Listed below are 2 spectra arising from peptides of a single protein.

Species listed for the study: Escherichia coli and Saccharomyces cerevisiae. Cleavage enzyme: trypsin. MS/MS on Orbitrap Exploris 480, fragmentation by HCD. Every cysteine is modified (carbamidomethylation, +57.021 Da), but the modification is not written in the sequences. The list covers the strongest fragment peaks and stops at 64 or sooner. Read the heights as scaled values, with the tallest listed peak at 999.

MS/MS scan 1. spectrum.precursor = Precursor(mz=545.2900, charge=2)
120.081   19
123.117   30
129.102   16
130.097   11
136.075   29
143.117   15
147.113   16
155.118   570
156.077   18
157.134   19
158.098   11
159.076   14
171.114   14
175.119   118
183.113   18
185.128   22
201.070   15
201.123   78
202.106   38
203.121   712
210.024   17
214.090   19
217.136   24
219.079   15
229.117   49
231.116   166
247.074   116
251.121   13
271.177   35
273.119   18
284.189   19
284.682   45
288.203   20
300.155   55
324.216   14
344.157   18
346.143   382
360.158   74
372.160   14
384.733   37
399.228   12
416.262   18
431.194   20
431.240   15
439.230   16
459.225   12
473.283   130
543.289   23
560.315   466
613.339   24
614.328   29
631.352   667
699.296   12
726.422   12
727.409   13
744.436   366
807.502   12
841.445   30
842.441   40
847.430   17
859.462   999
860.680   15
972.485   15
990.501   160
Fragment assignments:
175.12  y1 +R
288.20  y2 +I
416.26  y3 +Q
473.28  y4 +G
560.32  y5 +S
631.35  y6 +A
744.44  y7 +L
859.46  y8 +D
990.50  y9 +M
231.12  b2 +VM
346.14  b3 +D
459.23  b4 +L
271.18  y2-17
543.29  y5-17
613.34  y6-18
614.33  y6-17
726.42  y7-18
727.41  y7-17
841.45  y8-18
842.44  y8-17
972.49  y9-18
203.12  a2
157.13  int. LA-28
159.08  int. AS
185.13  int. LA
201.12  int. DL-28
219.08  int. MD-28
229.12  int. DL
247.07  int. MD
273.12  int. SGQ
300.16  int. DLA
344.16  int. ASGQ
360.16  int. MDL
431.19  int. MDLA
Putative peptide: VMDLASGQIR, 0.99

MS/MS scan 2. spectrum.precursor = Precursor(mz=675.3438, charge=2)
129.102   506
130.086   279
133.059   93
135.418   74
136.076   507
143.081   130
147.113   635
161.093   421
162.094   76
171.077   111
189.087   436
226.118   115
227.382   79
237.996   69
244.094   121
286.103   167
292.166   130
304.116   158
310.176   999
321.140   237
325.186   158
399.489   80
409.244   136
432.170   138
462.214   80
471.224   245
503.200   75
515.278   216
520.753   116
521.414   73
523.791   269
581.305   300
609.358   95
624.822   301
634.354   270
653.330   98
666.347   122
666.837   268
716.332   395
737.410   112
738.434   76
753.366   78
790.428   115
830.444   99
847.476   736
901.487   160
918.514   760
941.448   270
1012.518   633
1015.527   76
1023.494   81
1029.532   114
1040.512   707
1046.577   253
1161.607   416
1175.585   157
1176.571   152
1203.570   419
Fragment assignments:
147.11  y1 +K
310.18  y2 +Y
409.24  y3 +V
634.35  y5 +PQ
847.48  y7 +GR
918.51  y8 +A
1046.58  y9 +Q
523.79  y9^2
1161.61  y10 +D
581.31  y10^2
624.82  y11^2 +S
189.09  b2 +TS
304.12  b3 +D
432.17  b4 +Q
716.33  b7 +AGR
941.45  b9 +PQ
471.22  b9^2
1040.51  b10 +V
520.75  b10^2
1203.57  b11 +Y
129.10  y1-18
130.09  y1-17
292.17  y2-18
830.44  y7-17
901.49  y8-17
1029.53  y9-17
515.28  y9-17^2
171.08  b2-18
286.10  b3-18
462.21  b9-18^2
1023.49  b10-17
161.09  a2
1012.52  a10
1175.59  a11
666.35  precursor-18^2
666.84  precursor-17^2
226.12  int. PQ
244.09  int. DQ
325.19  int. PQV
136.08  Imm-Y
Putative peptide: TSDQAGRPQVYK, 0.99

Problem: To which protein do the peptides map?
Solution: Tol-Pal system protein TolB (tolB, P0A857, Escherichia coli).

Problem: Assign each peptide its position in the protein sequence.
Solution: VMDLASGQIR (272-281), TSDQAGRPQVYK (305-316).

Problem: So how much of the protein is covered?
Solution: Of 430 residues, they cover 22 (5%).